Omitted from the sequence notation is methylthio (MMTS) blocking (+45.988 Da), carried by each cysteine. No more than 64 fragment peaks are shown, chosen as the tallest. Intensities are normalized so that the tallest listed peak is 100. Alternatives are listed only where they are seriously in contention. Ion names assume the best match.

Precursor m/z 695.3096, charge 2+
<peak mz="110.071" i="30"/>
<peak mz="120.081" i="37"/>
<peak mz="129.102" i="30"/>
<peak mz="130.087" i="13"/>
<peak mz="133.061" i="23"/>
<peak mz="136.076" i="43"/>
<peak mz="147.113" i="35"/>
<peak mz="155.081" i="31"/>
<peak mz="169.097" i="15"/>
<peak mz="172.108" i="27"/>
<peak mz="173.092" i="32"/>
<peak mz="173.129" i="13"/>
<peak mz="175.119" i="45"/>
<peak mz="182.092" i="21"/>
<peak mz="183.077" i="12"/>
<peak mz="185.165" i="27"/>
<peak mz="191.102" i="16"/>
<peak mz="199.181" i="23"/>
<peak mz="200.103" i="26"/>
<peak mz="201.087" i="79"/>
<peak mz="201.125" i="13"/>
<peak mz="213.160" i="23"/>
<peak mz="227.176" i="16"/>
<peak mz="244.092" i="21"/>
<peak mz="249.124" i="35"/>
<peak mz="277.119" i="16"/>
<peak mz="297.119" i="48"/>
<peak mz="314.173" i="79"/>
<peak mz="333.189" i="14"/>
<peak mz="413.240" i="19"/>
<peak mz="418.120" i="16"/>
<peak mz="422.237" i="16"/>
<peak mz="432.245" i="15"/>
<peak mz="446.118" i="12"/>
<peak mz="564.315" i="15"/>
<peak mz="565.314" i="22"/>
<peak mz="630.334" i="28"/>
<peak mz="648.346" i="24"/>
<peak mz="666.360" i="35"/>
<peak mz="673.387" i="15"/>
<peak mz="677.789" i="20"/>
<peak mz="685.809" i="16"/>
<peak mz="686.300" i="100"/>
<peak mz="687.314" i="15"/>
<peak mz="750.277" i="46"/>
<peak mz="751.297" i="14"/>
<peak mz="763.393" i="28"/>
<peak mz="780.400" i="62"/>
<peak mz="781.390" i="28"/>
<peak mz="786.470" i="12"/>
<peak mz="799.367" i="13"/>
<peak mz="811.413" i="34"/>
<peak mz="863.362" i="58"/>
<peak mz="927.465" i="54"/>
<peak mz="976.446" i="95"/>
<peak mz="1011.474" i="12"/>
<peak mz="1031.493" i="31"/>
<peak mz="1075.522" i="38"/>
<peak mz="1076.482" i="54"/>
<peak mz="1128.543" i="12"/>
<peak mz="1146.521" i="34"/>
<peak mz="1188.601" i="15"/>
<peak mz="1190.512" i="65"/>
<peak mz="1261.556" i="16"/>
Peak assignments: [(175.12, "y1+ +R"), (565.31, "y4+ +NYL"), (666.36, "y5+ +T"), (780.40, "y6+ +N"), (927.47, "y7+ +F"), (1076.48, "y8+ +C"), (1190.51, "y9+ +N"), (1261.56, "y10+ +A"), (200.10, "b2+ +QA"), (648.35, "y5-H2O+"), (182.09, "b2-H2O+"), (183.08, "b2-NH3+"), (297.12, "b3-NH3+"), (446.12, "b4-NH3+"), (172.11, "a2+"), (686.30, "parent-H2O++"), (120.08, "immonium F"), (136.08, "immonium Y")]
Candidate: QANCFNTNYLR
Confidence: confident, 99%
Monoisotopic mass: 1388.5965 Da
Precursor error: +5.8 ppm
Matched intensity: 36%
Bonds covered: 8 of 10
Measured neutral mass: 1388.605 Da

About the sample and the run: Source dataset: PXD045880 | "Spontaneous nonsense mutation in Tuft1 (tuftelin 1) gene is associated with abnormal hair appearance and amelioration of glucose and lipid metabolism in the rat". The sample was taken from Rattus norvegicus. The study asks how a spontaneous nonsense mutation in the Tuft1 gene, found in the BXH6 recombinant inbred rat strain, affects glucose and lipid metabolism. Liver proteomes of four wild-type and four Tuft1 mutant BXH6 rats were compared by label-free DDA proteomics. Sample details: strain: BXH6 recombinant inbred; material: liver; genotype: Tuft1 nonsense mutant. Proteins were proteolysed with trypsin. Measured on Orbitrap Exploris 480 (HCD).